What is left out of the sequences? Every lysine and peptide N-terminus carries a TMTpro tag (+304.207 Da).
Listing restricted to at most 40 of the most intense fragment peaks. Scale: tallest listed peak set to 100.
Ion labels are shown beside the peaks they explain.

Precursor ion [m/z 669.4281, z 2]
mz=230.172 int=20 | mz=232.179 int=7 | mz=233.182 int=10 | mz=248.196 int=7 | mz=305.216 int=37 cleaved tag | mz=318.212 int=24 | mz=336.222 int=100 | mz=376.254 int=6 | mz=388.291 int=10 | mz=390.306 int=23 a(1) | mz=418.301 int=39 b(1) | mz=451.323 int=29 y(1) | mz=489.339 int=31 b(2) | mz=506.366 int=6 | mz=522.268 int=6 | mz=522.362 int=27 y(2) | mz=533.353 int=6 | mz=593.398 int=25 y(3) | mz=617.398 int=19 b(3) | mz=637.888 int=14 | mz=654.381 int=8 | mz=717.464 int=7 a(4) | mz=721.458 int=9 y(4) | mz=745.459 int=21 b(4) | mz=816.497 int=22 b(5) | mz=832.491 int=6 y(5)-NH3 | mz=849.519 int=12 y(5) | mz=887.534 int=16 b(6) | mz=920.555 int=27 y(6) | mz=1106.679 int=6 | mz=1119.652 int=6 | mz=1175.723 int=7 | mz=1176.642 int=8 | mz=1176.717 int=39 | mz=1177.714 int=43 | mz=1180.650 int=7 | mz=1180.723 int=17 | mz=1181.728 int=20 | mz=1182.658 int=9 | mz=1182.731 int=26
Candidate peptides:
  IAQQAAK (65%)
  LAQQAAK (35%)
Mass alone cannot separate the I and L versions.
Measured neutral mass: 1336.842 Da

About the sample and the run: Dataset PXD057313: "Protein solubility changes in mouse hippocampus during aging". The sample originates from Mus musculus. The sample: run type: fraction series; material: hippocampus; fraction: 6. Proteolysis: trypsin. The mass spectrometer used was Orbitrap Exploris 480, with HCD as the fragmentation method.